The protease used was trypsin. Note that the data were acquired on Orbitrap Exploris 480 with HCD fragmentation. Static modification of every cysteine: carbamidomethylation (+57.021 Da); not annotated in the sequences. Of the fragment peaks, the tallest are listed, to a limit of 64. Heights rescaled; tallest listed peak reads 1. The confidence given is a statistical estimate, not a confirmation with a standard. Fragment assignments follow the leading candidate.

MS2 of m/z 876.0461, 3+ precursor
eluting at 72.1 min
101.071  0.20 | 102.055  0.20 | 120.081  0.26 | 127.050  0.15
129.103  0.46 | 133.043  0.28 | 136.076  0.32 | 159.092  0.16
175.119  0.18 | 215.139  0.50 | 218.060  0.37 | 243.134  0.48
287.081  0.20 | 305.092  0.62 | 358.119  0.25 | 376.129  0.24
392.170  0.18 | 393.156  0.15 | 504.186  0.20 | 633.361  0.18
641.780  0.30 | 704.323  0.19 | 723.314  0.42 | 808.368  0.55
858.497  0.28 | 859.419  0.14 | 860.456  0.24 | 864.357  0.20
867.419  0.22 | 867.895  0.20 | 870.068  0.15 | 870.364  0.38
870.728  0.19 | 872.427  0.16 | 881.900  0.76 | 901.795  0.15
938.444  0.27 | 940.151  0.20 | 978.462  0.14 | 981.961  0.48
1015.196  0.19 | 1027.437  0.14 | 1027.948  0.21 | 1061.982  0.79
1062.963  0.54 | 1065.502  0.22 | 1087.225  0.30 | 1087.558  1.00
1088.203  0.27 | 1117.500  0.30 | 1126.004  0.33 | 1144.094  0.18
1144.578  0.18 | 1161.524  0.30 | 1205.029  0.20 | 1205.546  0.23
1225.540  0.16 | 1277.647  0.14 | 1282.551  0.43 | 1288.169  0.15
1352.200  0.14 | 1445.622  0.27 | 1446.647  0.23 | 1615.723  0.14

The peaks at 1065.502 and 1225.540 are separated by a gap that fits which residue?
For a gap of 160.038, the match is cysteine (C) with carbamidomethylation, with residue mass 160.031.

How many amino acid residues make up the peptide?
Residue count: 23.

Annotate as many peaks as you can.
175.119 → y1 +R
392.170 → y3 +CG
633.361 → y5 +KI
978.462 → y8 +TED
1065.502 → y9 +S
1225.540 → y10 +C
1282.551 → y11 +G
641.780 → y11²⁺
1445.622 → y12 +Y
723.314 → y12²⁺
1615.723 → y14 +GL
808.368 → y14²⁺
881.900 → y15²⁺ +F
938.444 → y16²⁺ +L
981.961 → y17²⁺ +S
1061.982 → y18²⁺ +C
1126.004 → y19²⁺ +Q
1161.524 → y20²⁺ +A
1205.029 → y21²⁺ +S
218.060 → b2 +CG
305.092 → b3 +S
376.129 → b4 +A
504.186 → b5 +Q
859.419 → y7-H2O
1117.500 → y19-NH3²⁺
287.081 → b3-H2O
358.119 → b4-H2O
133.043 → a1
870.364 → precursor-NH3³⁺
101.071 → Imm-Q
102.055 → Imm-E
120.081 → Imm-F
136.076 → Imm-Y

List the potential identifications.
CGSAQCSLFGLYGCSTEDKICGR (secure, 99%)

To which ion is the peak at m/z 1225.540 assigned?
Assignment for m/z 1225.540: y10, i.e. the last 10 residues (CSTEDKICGR), charge 1+.

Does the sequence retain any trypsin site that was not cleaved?
The missed-cleavage count is 1, with no cut after K19.

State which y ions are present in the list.
y1, y3, y5, y8, y9, y10, y11, y12, y14, y15, y16, y17, y18, y19, y20 and y21.

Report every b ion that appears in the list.
b2, b3, b4 and b5.